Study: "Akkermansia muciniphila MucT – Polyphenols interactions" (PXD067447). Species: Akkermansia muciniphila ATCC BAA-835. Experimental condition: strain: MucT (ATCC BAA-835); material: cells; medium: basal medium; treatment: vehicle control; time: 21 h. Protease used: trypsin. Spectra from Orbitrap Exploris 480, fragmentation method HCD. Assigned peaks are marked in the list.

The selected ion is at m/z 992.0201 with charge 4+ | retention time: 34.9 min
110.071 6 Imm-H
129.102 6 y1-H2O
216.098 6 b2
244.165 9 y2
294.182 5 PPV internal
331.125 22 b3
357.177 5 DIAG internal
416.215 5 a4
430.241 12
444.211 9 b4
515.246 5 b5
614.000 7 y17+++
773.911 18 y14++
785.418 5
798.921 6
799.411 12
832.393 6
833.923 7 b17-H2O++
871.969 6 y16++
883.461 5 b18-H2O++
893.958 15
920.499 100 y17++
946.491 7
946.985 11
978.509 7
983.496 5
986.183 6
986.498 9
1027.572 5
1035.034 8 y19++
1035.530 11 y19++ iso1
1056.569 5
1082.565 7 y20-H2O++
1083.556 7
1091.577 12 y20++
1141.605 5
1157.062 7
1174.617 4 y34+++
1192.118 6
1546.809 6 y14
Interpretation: TNDIAGNISQAKEAGLTVLNDPPVPGAHNTQVTFLHPK
Confidence in the match: very likely, 90%
Next best: none
Molecular formula: C174H278N50O56; Mass error: +1.8 ppm; Measured neutral mass: 3964.051 Da